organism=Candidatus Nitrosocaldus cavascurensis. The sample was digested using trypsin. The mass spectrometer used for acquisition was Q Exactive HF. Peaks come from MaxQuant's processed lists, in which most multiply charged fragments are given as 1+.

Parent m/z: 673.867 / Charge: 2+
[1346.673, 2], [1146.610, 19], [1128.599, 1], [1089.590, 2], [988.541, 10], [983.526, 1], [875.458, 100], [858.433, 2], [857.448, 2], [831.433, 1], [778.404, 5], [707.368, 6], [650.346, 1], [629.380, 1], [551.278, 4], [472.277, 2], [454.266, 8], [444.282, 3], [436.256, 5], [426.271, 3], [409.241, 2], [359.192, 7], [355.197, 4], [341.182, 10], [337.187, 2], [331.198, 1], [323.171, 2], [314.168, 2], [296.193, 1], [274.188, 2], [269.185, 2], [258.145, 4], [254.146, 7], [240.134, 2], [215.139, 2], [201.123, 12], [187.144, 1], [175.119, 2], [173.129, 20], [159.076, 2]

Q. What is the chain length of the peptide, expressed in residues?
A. Number of residues: 14.

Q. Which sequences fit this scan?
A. TVGTLPAGVTSTSR - 99%

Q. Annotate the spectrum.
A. 175.119: y1 | 551.278: y5 | 650.346: y6 | 707.368: y7 | 778.404: y8 | 875.458: y9 | 988.541: y10 | 1089.590: y11 | 1146.610: y12 | 201.123: b2 | 258.145: b3 | 359.192: b4 | 472.277: b5 | 857.448: y9-H2O | 858.433: y9-NH3 | 1128.599: y12-H2O | 240.134: b3-H2O | 341.182: b4-H2O | 454.266: b5-H2O | 173.129: a2 | 331.198: a4 | 444.282: a5 | 159.076: int GT | 187.144: int TL-CO | 215.139: int TL